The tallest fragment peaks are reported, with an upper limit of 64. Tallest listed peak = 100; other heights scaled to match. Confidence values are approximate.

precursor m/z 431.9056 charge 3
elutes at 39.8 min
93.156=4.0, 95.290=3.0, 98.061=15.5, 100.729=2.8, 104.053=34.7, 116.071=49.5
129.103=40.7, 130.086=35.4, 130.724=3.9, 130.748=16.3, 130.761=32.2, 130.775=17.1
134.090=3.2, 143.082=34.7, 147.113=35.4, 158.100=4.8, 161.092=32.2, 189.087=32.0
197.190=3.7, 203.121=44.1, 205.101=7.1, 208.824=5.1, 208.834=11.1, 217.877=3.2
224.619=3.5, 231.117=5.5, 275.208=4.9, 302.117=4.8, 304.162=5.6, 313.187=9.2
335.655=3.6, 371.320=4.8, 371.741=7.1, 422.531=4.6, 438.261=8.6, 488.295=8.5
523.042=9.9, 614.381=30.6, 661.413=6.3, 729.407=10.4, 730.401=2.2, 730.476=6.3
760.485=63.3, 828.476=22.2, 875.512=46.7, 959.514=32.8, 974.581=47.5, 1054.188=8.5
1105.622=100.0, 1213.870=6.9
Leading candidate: STMVDVRVMKK
Conf.: high, 99%
Other contenders: none close
Formula: C54H100N16O16S2
Theoretical neutral mass: 1292.6945 Da
Precursor error: +0.4 ppm
Intensity explained: 59%
Backbone bonds with an ion: 7 of 10
Protein: Transcriptional regulator ATRX (ATRX, P46100)
Neutral mass: 1292.695 Da
Stretches of unproven order: S1-T2, R7-M9
Peaks accounted for: 1105.622 -> y9; 760.485 -> y6; 974.581 -> y8; 875.512 -> y7; 203.121 -> internal MV-CO; 129.103 -> y1-H2O; 147.113 -> y1; 130.086 -> y1-NH3; 104.053 -> immonium M; 161.092 -> a2; 189.087 -> b2; 438.261 -> y7++; 488.295 -> y4-NH3; 661.413 -> y5; 231.117 -> internal MV; 275.208 -> y2; 302.117 -> b3-H2O

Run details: Source organism: Homo sapiens. Experimental condition: material: ovarian tumor tissue; clinical group: high-grade serous ovarian carcinoma; extract: MHC class I immunoprecipitated peptides (W6/32). The workflow contained no protease digestion step. Spectrometer: Q Exactive HF.